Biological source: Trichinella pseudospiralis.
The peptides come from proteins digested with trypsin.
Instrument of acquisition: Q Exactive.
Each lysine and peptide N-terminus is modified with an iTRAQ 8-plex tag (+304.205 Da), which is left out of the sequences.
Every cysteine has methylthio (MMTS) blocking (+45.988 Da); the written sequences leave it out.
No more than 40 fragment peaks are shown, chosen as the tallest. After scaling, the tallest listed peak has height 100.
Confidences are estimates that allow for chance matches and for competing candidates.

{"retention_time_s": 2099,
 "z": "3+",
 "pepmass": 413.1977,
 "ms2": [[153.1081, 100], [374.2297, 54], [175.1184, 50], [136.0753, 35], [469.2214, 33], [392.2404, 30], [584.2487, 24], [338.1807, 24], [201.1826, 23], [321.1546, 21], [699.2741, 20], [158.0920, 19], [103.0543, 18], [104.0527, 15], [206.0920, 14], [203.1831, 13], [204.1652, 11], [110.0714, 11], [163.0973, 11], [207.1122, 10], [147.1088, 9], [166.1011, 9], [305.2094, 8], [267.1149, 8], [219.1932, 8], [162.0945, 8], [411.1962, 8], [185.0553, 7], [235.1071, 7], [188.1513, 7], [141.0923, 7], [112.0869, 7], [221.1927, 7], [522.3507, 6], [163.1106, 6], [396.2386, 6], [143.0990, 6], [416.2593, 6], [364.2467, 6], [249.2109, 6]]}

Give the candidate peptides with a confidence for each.
SFDDMYR
Confidence: 0.99

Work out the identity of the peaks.
175.1184 is y(1), 338.1807 is y(2), 469.2214 is y(3), 584.2487 is y(4), 699.2741 is y(5), 392.2404 is b(1), 158.0920 is y(1)-NH3, 321.1546 is y(2)-NH3, 364.2467 is a(1), 104.0527 is imm. M, 112.0869 is imm. R-NH3, 136.0753 is imm. Y, 305.2094 is tag ion

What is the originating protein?
Alpha-crystallin B chain (Cryab, A0A0V1G1W0), residues 34 to 40 (shared; other genes: 1).

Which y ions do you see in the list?
y1, y2, y3, y4 and y5.

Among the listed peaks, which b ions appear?
b1.